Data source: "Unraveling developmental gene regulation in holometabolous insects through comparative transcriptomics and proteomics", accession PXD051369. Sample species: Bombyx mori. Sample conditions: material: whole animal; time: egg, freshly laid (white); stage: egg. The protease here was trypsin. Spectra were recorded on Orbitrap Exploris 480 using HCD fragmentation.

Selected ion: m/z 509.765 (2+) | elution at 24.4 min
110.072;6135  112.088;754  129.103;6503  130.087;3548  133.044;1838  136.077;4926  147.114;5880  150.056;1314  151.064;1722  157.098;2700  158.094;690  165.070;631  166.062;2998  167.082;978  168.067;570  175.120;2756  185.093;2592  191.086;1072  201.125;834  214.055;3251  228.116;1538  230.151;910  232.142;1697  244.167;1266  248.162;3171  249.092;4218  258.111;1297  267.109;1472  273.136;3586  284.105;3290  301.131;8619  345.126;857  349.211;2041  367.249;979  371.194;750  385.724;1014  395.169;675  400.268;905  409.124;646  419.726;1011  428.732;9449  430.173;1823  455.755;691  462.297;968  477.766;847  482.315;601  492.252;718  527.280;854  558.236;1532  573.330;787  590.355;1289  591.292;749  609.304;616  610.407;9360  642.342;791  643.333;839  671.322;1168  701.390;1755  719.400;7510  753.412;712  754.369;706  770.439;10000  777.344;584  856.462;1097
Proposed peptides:
1. TM[Oxidation]C[Carbamidomethyl]PIRPK, probability 99%
PTMs: oxidation on M2 and carbamidomethylation on C3; Molecular formula: C42H75N13O12S2; Bonds covered: 5 of 7; Order taken from the database: T1-M2, P4-I5
Marked peaks:
m/z 147.114: y1+
m/z 244.167: y2+
m/z 400.268: y3+
m/z 610.407: y5+
m/z 770.439: y6+
m/z 385.724: y6++
m/z 249.092: b2+
m/z 409.124: b3+
m/z 129.103: y1-H2O+
m/z 130.087: y1-NH3+
m/z 753.412: y6-NH3+
m/z 185.093: b2-CH4SO+
m/z 345.126: b3-CH4SO+
m/z 477.766: p-CH4SO++
m/z 367.249: int(PIR)
m/z 527.280: int(C[Carbamidomethyl]PIR)
m/z 112.088: imm R-NH3
m/z 133.044: imm C(cam)
Further peaks fit a co-eluting peptide: YHEQLTTK [z=2] - y2+ 248.162, b2+ 301.131, y3+ 349.211, b3+ 430.173, y4+ 462.297, b4+ 558.236, y5+ 590.355, b5+ 671.322, y6+ 719.400, y7+ 856.462